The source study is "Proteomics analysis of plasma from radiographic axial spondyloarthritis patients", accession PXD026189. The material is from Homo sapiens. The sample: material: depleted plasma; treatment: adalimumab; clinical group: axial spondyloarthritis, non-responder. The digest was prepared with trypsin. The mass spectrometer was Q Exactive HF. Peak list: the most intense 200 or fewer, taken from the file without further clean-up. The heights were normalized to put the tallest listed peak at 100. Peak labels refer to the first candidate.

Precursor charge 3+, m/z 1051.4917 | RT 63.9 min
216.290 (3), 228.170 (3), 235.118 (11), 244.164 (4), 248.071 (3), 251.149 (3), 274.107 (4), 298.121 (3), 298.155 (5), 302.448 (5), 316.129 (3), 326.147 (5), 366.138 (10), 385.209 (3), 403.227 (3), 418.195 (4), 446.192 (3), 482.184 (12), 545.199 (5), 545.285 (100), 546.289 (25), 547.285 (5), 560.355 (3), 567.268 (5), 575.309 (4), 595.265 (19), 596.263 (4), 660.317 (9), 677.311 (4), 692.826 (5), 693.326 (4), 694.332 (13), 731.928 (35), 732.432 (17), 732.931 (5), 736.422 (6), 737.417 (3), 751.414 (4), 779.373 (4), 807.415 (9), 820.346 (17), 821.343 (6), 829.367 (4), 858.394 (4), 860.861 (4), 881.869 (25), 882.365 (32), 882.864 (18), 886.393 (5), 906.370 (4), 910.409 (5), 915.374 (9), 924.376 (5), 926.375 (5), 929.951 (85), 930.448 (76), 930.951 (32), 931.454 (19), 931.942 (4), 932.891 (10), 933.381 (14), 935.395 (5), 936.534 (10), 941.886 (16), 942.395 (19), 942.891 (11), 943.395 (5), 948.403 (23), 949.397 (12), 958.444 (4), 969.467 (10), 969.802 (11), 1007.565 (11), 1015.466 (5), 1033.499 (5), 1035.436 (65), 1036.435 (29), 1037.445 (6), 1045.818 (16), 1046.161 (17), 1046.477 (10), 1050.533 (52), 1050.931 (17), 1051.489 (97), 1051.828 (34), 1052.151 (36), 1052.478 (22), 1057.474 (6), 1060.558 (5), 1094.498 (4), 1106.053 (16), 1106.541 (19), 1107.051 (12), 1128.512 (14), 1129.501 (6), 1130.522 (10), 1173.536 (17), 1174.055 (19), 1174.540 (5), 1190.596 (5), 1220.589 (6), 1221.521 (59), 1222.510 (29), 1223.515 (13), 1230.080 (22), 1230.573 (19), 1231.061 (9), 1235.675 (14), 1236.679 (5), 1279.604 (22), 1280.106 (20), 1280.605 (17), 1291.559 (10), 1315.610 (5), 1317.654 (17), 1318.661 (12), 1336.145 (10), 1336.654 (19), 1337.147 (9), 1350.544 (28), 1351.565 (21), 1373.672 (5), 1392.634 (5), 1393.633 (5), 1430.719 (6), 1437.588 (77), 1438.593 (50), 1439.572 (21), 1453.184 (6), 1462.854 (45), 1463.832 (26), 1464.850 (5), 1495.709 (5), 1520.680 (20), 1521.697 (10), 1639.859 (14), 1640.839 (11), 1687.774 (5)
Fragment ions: 248.071 (b2), 482.184 (b4), 567.268 (a5), 595.265 (b5), 694.332 (b6), 807.415 (b7), 829.367 (y14²⁺), 886.393 (y15²⁺), 910.409 (y7), 935.395 (y16-NH3²⁺), 1045.818 (parent-NH3³⁺), 1046.161 (parent-NH3³⁺ iso1), 1051.489 (parent³⁺), 1051.828 (parent³⁺ iso1), 1057.474 (y8), 1060.558 (b10-H2O), 1094.498 (y19²⁺), 1128.512 (y9), 1173.536 (y21²⁺), 1230.080 (y22²⁺), 1230.573 (y22²⁺ iso1), 1279.604 (y23²⁺), 1280.106 (y23²⁺ iso1), 1280.605 (y23²⁺ iso2), 1291.559 (y10), 1336.145 (y24²⁺), 1336.654 (y24²⁺ iso1), 1337.147 (y24²⁺ iso2), 1392.634 (y11), 1393.633 (y11 iso1), 1453.184 (y26²⁺), 1495.709 (b14), 1520.680 (y13), 1521.697 (y13 iso1)
ID: C(cam)SPHLVLSALTSDNHGATYAFSGTHYW(kyn)R
Assignment confidence: less likely, 35%
Observed mass: 3151.453 Da